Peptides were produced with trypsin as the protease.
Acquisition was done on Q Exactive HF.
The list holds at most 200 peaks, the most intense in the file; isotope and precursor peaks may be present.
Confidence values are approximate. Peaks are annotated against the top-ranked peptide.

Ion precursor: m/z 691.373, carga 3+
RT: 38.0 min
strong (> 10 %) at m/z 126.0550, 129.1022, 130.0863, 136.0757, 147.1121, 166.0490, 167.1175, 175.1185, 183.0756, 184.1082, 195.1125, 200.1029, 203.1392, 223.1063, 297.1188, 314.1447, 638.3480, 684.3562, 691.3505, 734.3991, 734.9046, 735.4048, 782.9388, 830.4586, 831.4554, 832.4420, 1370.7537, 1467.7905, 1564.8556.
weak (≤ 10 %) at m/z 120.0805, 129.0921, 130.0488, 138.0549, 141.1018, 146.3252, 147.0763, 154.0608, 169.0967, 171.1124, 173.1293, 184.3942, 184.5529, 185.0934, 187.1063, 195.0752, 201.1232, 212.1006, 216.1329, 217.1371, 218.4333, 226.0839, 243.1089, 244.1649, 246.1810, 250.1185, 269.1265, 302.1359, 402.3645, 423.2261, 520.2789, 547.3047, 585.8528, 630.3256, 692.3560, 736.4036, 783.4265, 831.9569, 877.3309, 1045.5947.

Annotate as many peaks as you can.
| m/z | ion |
|---|---|
| 129.1022 | y1-18 |
| 130.0863 | y1-17 |
| 147.1121 | y1 |
| 167.1175 | internal-PP-28 |
| 169.0967 | internal-SV-18 |
| 171.1124 | internal-AV |
| 173.1293 | internal-VT-28 |
| 183.0756 | b2-17 |
| 184.1082 | internal-NP-28 |
| 185.0934 | internal-PS |
| 187.1063 | internal-SV |
| 195.1125 | internal-PP |
| 200.1029 | b2 |
| 201.1232 | internal-VT |
| 212.1006 | internal-NP |
| 216.1329 | internal-SK |
| 243.1089 | internal-QN |
| 246.1810 | y2 |
| 297.1188 | b3-17 |
| 302.1359 | internal-TEA |
| 314.1447 | b3 |
| 423.2261 | internal-PPVE |
| 520.2789 | internal-PPPVE |
| 547.3047 | y5 |
| 638.3480 | internal-PPVESK |
| 684.3562 | b7-18 |
| 734.3991 | y14(2+) |
| 734.9046 | y14(2+) iso1 |
| 735.4048 | y14(2+) iso2 |
| 782.9388 | y15(2+) |
| 830.4586 | y8 |
| 831.4554 | y8 iso1 |
| 1045.5947 | y10 |
| 1370.7537 | y13 |
| 1467.7905 | y14 |
| 1564.8556 | y15 |

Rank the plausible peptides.
AQNPPPPPVESKPSVTEAVK, almost certain

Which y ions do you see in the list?
y1, y2, y5, y8, y10, y13, y14 and y15.